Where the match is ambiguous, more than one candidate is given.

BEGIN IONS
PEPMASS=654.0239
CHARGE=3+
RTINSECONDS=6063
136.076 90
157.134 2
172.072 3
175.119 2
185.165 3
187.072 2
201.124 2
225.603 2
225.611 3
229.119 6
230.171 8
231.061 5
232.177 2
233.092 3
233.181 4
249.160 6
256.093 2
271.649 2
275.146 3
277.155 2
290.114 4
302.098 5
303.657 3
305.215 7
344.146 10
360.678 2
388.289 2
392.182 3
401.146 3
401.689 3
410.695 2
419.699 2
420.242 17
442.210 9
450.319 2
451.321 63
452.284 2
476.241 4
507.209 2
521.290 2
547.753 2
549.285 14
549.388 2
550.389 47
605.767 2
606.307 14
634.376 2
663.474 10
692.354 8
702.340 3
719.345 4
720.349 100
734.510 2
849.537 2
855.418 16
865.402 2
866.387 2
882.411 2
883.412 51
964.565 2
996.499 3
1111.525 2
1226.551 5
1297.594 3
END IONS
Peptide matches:
1) [TMTpro]-DEGNYLDDALVK[TMTpro] (firm, 99%)
Modifications: a TMTpro tag on the N-terminus and a TMTpro tag on K12; Molecular formula: C74[13C]14H140N16[15N]4O29; Calculated mass: 1959.0446 Da; Backbone bonds with an ion: 11 of 11; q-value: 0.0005; Protein's organism: Rattus norvegicus; Stretches of unproven order: none
Fragment ions: {"451.32": "y(1) +K[TMTpro]", "550.39": "y(2) +V", "663.47": "y(3) +L", "734.51": "y(4) +A", "849.54": "y(5) +D", "964.57": "y(6) +D", "420.24": "b(1) +[TMTpro]-D", "549.29": "b(2) +E", "606.31": "b(3) +G", "720.35": "b(4) +N", "883.41": "b(5) +Y", "996.50": "b(6) +L", "1111.53": "b(7) +D", "1226.55": "b(8) +D", "1297.59": "b(9) +A", "702.34": "b(4)-H2O", "865.40": "b(5)-H2O", "866.39": "b(5)-NH3", "521.29": "a(2)", "692.35": "a(4)", "855.42": "a(5)", "172.07": "internal GN", "187.07": "internal EG", "201.12": "internal LD-CO", "229.12": "internal LD", "231.06": "internal DD", "249.16": "internal YL-CO", "277.16": "internal YL", "302.10": "internal DDA", "344.15": "internal LDD", "392.18": "internal YLD", "507.21": "internal YLDD", "136.08": "imm. Y", "305.22": "intact tag"}

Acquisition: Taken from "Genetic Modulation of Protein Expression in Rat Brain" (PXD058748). Material from Rattus norvegicus was analysed. Experimental condition: material: whole brain. Protease: trypsin. The spectra come from Orbitrap Fusion, and fragmentation was by HCD.